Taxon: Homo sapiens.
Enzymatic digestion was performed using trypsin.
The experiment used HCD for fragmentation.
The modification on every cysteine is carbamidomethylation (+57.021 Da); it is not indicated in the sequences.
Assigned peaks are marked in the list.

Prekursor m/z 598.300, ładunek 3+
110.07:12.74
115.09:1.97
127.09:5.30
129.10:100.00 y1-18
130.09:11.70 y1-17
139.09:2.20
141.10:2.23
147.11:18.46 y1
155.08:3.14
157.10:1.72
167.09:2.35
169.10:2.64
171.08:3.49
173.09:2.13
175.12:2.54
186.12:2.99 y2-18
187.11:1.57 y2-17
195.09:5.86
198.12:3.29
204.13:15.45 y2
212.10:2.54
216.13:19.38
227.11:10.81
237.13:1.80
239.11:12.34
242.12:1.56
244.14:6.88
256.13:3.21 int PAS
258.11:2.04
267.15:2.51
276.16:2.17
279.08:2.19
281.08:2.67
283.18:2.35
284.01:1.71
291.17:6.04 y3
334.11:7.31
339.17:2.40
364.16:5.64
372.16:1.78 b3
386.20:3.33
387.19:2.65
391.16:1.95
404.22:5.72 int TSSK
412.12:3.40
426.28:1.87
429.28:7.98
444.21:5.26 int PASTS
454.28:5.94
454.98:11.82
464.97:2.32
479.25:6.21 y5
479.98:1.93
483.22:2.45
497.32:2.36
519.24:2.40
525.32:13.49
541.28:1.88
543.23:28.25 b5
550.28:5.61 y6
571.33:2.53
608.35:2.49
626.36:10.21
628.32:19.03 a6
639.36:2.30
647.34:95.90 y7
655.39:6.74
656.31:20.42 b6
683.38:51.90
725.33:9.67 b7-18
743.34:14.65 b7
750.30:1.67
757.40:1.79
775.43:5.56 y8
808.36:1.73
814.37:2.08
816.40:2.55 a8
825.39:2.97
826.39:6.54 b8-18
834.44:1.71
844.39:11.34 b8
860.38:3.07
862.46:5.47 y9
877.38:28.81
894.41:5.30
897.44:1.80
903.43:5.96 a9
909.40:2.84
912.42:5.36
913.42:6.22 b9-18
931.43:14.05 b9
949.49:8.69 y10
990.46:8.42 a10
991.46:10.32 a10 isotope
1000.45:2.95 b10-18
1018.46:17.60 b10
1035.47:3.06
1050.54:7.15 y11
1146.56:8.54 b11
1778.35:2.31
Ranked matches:
#1 (+43.01)-GDRGNISTSSKPASTSGK [confident]
PTMs: carbamylation on the N-terminus; Matched intensity: 59%; Organism: Homo sapiens; Precursor neutral mass: 1791.878 Da; Order not shown by the fragments: G1-R3, G4-N5, S14-T15